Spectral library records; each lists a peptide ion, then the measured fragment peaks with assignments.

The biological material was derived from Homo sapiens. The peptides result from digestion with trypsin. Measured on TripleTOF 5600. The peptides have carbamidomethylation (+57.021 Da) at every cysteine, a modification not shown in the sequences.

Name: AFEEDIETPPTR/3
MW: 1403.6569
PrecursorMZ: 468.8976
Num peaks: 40
120.0813 57 imm. F
136.0783 48
187.1481 25
191.1132 31
191.1233 52
192.1053 49
219.1109 28 b2
235.6395 34 y4²⁺
235.6528 24
237.1263 48
241.0852 26
356.1144 41
373.2236 96 y3
374.1352 27
453.2460 25 y4-NH3
462.8986 25 parent-H2O³⁺
482.2987 31
497.2238 24
570.7617 72
570.7805 55
571.3160 100 y5
571.3434 27
574.2173 28 b5-H2O
583.2946 28
592.2264 94 b5
595.3944 31
621.2743 44
621.3009 41
660.3726 38
664.3287 42
675.4189 61
677.3132 35 a6
682.3712 34
694.4799 28
700.3561 41 y6
705.3195 37 b6
714.3204 27
823.4439 31
834.3354 31 b7
834.3735 37
Chance of being right: 0.90